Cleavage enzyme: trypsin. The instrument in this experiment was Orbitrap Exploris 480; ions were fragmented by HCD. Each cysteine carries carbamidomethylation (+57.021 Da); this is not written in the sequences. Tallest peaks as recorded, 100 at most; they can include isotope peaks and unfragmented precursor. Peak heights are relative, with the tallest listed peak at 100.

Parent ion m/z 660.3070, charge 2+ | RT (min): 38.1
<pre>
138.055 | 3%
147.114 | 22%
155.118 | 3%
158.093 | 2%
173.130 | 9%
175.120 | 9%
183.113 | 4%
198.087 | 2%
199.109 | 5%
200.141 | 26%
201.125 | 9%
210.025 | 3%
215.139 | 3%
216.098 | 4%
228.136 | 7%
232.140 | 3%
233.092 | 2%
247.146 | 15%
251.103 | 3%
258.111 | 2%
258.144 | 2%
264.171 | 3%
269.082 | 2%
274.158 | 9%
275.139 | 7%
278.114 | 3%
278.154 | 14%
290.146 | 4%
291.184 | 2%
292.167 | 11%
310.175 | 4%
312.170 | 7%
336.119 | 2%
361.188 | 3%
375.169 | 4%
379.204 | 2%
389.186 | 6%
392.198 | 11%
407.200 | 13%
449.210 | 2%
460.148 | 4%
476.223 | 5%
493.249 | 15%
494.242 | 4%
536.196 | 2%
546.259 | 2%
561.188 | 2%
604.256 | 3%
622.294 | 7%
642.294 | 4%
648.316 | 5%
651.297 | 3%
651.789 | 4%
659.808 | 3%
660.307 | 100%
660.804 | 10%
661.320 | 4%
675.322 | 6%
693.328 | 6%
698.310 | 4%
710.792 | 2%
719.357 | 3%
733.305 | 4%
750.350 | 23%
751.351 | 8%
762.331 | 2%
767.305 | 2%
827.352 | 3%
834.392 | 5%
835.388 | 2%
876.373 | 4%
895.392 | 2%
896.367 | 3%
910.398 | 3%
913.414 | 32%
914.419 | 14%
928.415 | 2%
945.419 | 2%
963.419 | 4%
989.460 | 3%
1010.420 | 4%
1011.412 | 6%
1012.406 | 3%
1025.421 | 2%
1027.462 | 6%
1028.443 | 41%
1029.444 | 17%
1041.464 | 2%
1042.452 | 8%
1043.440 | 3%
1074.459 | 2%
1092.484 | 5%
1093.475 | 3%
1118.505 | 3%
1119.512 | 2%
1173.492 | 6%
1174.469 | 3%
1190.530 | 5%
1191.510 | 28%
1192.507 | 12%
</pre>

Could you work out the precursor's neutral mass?
Multiplying (m/z − 1.00728) by 2 gives a neutral mass of 1318.599 Da.

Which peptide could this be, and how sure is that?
{"KYN(+0.98)YGAETNMK": "99%"}

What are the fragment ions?
p^2	660.307
y9	1028.443
y8	913.414
y10	1191.510
y7	750.350
y1	147.114
y9+i	1029.444
y4	493.249
y8+i	914.419
y2	278.154
b3	407.200
y10+i	1192.507
b2	292.167
y3	392.198
p^2+i	660.804
b2-18	274.158
y7+i	751.351
b9	1042.452
y5	622.294
b2-17	275.139
y9-17	1011.412
b10	1173.492
y6	693.328
y6-18	675.322
b3-18	389.186
y4-17	476.223
y3-17	375.169
internal TN	216.098
y9-18	1010.420
p-17^2	651.789
b6	698.310
a2	264.171
b7	827.352
b8-18	910.398
p-18^2	651.297
y10-17	1174.469
y8-18	895.392
b8	928.415
internal GAE	258.111
b9-17	1025.421
internal N(+0.98)YG	336.119
a3	379.204
internal TN-18	198.087

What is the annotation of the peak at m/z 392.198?
What appears at m/z 392.198 is y3, namely the last 3 residues (NMK), charge 1+.